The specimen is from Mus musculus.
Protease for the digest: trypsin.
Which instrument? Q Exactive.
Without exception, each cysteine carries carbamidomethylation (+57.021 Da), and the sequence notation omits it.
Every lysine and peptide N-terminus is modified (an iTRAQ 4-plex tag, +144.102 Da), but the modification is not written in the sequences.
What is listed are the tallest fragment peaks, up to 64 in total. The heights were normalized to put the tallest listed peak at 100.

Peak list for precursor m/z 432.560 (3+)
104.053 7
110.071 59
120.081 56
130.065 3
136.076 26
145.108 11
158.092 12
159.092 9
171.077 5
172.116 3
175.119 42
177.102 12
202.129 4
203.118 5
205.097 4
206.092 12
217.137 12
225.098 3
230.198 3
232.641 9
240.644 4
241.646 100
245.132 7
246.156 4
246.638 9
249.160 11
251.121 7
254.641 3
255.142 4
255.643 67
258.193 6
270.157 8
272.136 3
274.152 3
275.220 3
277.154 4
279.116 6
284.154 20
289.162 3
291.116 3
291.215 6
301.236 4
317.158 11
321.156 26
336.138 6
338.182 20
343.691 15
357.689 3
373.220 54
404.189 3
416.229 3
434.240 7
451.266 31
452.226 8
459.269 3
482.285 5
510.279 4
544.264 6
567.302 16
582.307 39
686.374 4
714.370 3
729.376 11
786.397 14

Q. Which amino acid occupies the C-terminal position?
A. R, arginine.

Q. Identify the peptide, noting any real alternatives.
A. LDHGFMLYR (99%)

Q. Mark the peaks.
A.
* 175.119 = y(1) +R
* 338.182 = y(2) +Y
* 451.266 = y(3) +L
* 582.307 = y(4) +M
* 729.376 = y(5) +F
* 786.397 = y(6) +G
* 258.193 = b(1) +L
* 373.220 = b(2) +D
* 510.279 = b(3) +H
* 255.643 = b(3)^2
* 567.302 = b(4) +G
* 284.154 = b(4)^2
* 714.370 = b(5) +F
* 357.689 = b(5)^2
* 158.092 = y(1)-NH3
* 321.156 = y(2)-NH3
* 434.240 = y(3)-NH3
* 246.638 = b(3)-H2O^2
* 230.198 = a(1)
* 482.285 = a(3)
* 686.374 = a(5)
* 177.102 = int. GF-CO
* 205.097 = int. GF
* 217.137 = int. ML-CO
* 245.132 = int. ML
* 249.160 = int. LY-CO
* 251.121 = int. FM-CO
* 277.154 = int. LY
* 279.116 = int. FM
* 336.138 = int. GFM
* 104.053 = imm M
* 110.071 = imm H
* 120.081 = imm F
* 136.076 = imm Y
* 145.108 = cleaved tag

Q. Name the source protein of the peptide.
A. Beta-galactosidase-1-like protein (Glb1l, Q8VC60), residues 405 to 413.